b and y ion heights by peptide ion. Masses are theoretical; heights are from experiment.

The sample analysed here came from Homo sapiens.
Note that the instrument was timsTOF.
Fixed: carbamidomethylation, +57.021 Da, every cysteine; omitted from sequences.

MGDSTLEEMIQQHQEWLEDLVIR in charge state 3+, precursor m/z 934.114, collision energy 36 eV
(492.176,291) "b5"
(500.355,390) "y4"
(605.260,549) "b6"
(615.382,748) "y5"
(719.378,430) "y11 2+"
(734.303,999) "b7"
(744.425,483) "y6"
(783.407,748) "y12 2+"
(847.436,298) "y13 2+"
(863.345,192) "b8"
(879.377,715) "b15 2+"
(969.499,265) "y15 2+"
(1034.020,483) "y16 2+"
(1043.588,205) "y8"
(1098.541,344) "y17 2+"
(1107.470,318) "b10"
(1150.994,470) "b19 2+"
(1155.083,410) "y18 2+"
(1172.631,522) "y9"
(1306.637,450) "y21 2+"
(1335.147,536) "y22 2+"

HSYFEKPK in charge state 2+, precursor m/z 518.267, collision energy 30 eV
(225.098,441) "b2"
(244.166,573) "y2"
(501.303,837) "y4"
(535.230,999) "b4"
(648.372,279) "y5"
(664.273,689) "b5"
(792.367,364) "b6"
(811.435,805) "y6"
(889.420,697) "b7"
(898.467,318) "y7"

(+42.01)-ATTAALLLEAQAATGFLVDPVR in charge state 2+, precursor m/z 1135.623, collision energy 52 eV
(371.240,660) "y3"
(387.187,434) "b4"
(458.225,452) "b5"
(571.309,443) "b6"
(585.336,999) "y5"
(684.393,634) "b7"
(698.420,539) "y6"
(797.477,504) "b8"
(902.509,487) "y8"
(997.556,304) "b10"
(1074.594,678) "y10"
(1145.631,374) "y11"

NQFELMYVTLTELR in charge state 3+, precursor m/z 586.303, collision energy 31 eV
(390.177,786) "b3"
(416.250,772) "y7 2+"
(518.293,865) "y4"
(519.220,999) "b4"
(631.377,772) "y5"
(732.425,905) "y6"
(831.493,626) "y7"
(994.557,719) "y8"
(1340.656,533) "b11"

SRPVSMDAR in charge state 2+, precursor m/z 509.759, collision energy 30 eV
(244.140,220) "b2"
(246.156,664) "y2"
(361.183,76) "y3"
(440.262,118) "b4"
(492.223,83) "y4"
(527.294,143) "b5"
(579.255,228) "y5"
(658.334,61) "b6"
(678.324,91) "y6"
(773.361,999) "b7"
(775.377,548) "y7"
(844.398,99) "b8"

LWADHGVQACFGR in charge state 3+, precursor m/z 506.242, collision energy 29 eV
(232.140,26) "y2"
(270.123,22) "y4 2+"
(300.171,57) "b2"
(312.150,35) "b5 2+"
(340.661,27) "b6 2+"
(369.671,41) "y6 2+"
(371.208,16) "b3"
(379.209,172) "y3"
(390.195,27) "b7 2+"
(419.205,20) "y7 2+"
(447.716,28) "y8 2+"
(454.225,29) "b8 2+"
(486.235,22) "b4"
(489.743,26) "b9 2+"
(516.246,384) "y9 2+"
(539.240,248) "y4"
(569.759,26) "b10 2+"
(573.759,197) "y10 2+"
(609.278,999) "y11 2+"
(610.277,592) "y5"
(623.294,43) "b5"
(680.315,54) "b6"
(702.317,767) "y12 2+"
(738.335,349) "y6"
(779.383,96) "b7"
(837.404,149) "y7"
(894.425,378) "y8"
(907.442,46) "b8"
(978.479,38) "b9"
(1031.484,59) "y9"
(1138.510,26) "b10"
(1146.511,41) "y10"
(1217.548,26) "y11"

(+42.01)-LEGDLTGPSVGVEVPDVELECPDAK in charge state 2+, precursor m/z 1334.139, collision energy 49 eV
(430.230,991) "y4"
(570.277,281) "b5"
(671.325,999) "b6"
(719.303,495) "y6"
(728.346,446) "b7"
(825.399,570) "b8"
(912.431,396) "b9"
(961.430,595) "y8"
(1011.499,553) "b10"
(1167.589,446) "b12"
(1272.578,512) "y11"
(1395.700,289) "b14"
(1656.779,586) "y15"

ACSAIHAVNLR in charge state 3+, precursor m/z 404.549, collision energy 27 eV
(288.203,163) "y2"
(319.107,759) "b3"
(355.209,845) "y6 2+"
(356.166,166) "b7 2+"
(402.246,433) "y3"
(411.751,516) "y7 2+"
(447.269,184) "y8 2+"
(490.785,359) "y9 2+"
(501.314,261) "y4"
(570.801,350) "y10 2+"
(572.352,667) "y5"
(640.287,199) "b6"
(709.410,999) "y6"
(822.494,296) "y7"
(893.532,145) "y8"
(980.564,125) "y9"

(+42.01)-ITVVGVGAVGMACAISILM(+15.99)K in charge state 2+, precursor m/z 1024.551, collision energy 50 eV
(356.218,478) "b3"
(455.286,914) "b4"
(512.308,967) "b5"
(520.316,957) "y4"
(607.348,691) "y5"
(611.376,733) "b6"
(668.398,988) "b7"
(739.435,712) "b8"
(1022.537,999) "y9"
(1210.599,872) "y11"
(1380.705,797) "y13"
(1437.726,372) "y14"